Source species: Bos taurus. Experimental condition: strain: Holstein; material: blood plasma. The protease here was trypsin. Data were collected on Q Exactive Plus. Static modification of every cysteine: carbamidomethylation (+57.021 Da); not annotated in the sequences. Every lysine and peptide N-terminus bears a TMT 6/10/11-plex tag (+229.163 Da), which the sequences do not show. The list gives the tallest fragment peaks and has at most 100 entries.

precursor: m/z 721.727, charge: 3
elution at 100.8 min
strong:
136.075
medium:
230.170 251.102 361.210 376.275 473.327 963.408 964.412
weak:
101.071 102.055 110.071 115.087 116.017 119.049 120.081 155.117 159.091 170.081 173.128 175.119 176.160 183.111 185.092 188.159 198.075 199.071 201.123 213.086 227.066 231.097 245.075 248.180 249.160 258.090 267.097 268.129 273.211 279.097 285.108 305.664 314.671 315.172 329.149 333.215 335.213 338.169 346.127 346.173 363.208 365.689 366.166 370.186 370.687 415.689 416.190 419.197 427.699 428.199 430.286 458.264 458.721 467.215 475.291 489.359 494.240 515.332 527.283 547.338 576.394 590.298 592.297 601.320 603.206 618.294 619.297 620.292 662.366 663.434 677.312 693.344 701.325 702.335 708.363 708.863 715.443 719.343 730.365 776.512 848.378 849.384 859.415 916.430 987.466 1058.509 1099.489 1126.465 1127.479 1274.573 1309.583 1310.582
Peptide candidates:
  ANWEEGAASELLSSLK - 90%
Formula: C90[13C]8H157N21[15N]2O31 | Calculated mass: 2162.1625 Da | Bond coverage: 12 of 15 | Protein: Apolipoprotein B (APOB, E1BNR0) | Organism: Bos taurus | Residues the ladder does not order: A1-W3, S9-E10
Assigned peaks: {"102.055": "immonium E", "159.091": "immonium W", "230.170": "tag ion", "273.211": "a1+", "376.275": "y1+", "489.359": "y2+", "576.394": "y3+", "601.320": "b3+", "663.434": "y4+", "730.365": "b4+", "776.512": "y5+", "859.415": "b5+", "916.430": "b6+", "987.466": "b7+", "1058.509": "b8+", "1274.573": "b10+"}